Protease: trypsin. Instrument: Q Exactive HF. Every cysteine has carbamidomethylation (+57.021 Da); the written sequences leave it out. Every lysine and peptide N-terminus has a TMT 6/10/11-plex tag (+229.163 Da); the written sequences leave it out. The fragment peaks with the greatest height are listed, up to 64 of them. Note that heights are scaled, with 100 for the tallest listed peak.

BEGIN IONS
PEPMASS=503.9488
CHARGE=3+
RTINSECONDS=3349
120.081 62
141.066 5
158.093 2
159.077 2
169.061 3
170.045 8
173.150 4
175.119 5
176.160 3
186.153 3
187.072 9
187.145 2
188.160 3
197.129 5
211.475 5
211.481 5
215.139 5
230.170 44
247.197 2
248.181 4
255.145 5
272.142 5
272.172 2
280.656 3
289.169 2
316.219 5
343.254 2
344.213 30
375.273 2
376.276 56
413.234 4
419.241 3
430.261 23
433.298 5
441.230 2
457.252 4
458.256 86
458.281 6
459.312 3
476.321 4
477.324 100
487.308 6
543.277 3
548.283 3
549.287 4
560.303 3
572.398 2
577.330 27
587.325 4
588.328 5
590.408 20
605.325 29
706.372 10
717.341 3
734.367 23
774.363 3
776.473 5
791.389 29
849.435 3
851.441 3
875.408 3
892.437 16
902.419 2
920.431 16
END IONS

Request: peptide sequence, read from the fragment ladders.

The neutral mass of the precursor (m/z 503.9488, 3+) is 1508.825 Da.

y series, read from the C-terminus, starting from water plus a proton (19.018):
y1 376.276: +357.258 = K(+229.16)
y2 477.324: +101.048 = T
y3 590.408: +113.084 = L/I
y ion 776.473: +186.065 = perhaps W, or A + D, or E + G (order unknown)
The whole peptide (MH+) lies 733.36 above the last y ion, matching an unresolved gap

b series, N-terminal residue first, counted from a proton (1.007):
b1 344.213: +343.206 = N with the terminal +229.16
b2 458.256: +114.043 = N
b3 605.325: +147.069 = F
b4 734.367: +129.042 = E
b5 791.389: +57.022 = G
b6 920.431: +129.042 = E
From the last b ion up to MH+ less water: 571.39 = an unresolved gap

For the matched peptide, NNFEGEITK, the calculated mass is 1508.824 Da. Caveat: nothing in these steps tells L from I.

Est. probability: 99%
Matched peaks: y1 = 376.276; y2 = 477.324; y3 = 590.408; y5 = 776.473; b1 = 344.213; b2 = 458.256; b3 = 605.325; b4 = 734.367; b5 = 791.389; b6 = 920.431; y2-H2O = 459.312; y3-H2O = 572.398; b2-NH3 = 441.230; b4-NH3 = 717.341; b5-NH3 = 774.363; b6-H2O = 902.419; a1 = 316.219; a2 = 430.261; a3 = 577.330; a4 = 706.372; a6 = 892.437; int. EG-CO = 159.077; int. EG-H2O = 169.061; int. EG = 187.072; int. IT-CO = 187.145; int. IT-H2O = 197.129; int. IT = 215.139; immonium F = 120.081; intact tag = 230.170